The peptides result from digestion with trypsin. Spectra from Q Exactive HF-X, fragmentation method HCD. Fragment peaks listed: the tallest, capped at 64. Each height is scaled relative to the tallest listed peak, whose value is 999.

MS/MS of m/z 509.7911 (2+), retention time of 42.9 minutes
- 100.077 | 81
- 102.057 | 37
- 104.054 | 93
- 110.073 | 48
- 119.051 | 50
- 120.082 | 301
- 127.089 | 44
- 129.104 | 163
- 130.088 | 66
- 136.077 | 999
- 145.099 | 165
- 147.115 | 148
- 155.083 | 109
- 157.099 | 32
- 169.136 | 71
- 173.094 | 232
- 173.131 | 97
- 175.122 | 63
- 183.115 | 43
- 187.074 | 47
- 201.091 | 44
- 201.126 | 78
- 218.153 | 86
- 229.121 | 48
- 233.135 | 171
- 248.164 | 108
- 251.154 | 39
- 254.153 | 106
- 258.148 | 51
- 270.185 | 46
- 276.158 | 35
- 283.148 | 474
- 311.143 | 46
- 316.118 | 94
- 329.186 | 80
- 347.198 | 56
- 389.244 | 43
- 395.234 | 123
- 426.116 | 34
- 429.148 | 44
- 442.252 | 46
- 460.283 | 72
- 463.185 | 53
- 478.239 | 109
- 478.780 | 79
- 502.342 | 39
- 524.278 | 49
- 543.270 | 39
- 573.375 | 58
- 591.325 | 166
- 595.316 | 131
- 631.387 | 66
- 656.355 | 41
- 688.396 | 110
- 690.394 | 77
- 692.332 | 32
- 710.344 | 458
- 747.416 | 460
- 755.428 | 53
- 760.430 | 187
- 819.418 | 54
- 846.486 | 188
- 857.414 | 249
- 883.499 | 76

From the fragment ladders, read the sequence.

In neutral form, the 2+ precursor at m/z 509.7911 has a mass of 1017.568 Da.

Starting from water plus a proton (19.018), the y series reads from the C-terminus:
y1 147.115: +128.097 = K
y2 218.153: +71.038 = A
y3 347.198: +129.045 = E
y4 478.239: +131.041 = M
y5 591.325: +113.086 = L/I
y6 690.394: +99.069 = V
y7 747.416: +57.022 = G
y8 846.486: +99.070 = V
Mass difference, last y ion to MH+: 172.09 = perhaps A + T (order unknown)

With a proton (1.007) as the starting point, the b ladder from the N-terminus reads:
b2 173.094: +172.087 = perhaps A + T (order unknown)
b ion 329.186: +156.092 = perhaps R, or G + V (order unknown)

These steps get as far as [172.087]VGVLMEAK, leaving the gaps open. L is written for L/I.

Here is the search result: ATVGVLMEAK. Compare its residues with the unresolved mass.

AT weighs 172.085, for the gap of 172.087.
The peptide's calculated mass is 1017.553 Da.

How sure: 99%
Matched peaks: 147.115 y1 | 218.153 y2 | 347.198 y3 | 478.239 y4 | 591.325 y5 | 690.394 y6 | 747.416 y7 | 846.486 y8 | 173.094 b2 | 329.186 b4 | 129.104 y1-18 | 130.088 y1-17 | 201.126 y2-17 | 155.083 b2-18 | 254.153 b3-18 | 145.099 a2 | 258.148 int. TVG | 270.185 int. GVL | 102.057 Imm-E | 104.054 Imm-M
Another precursor seems to contribute: YFDAEFTK [z=2] - 248.164 y2 | 311.143 b2 | 395.234 y3 | 524.278 y4 | 595.316 y5 | 710.344 y6 | 857.414 y7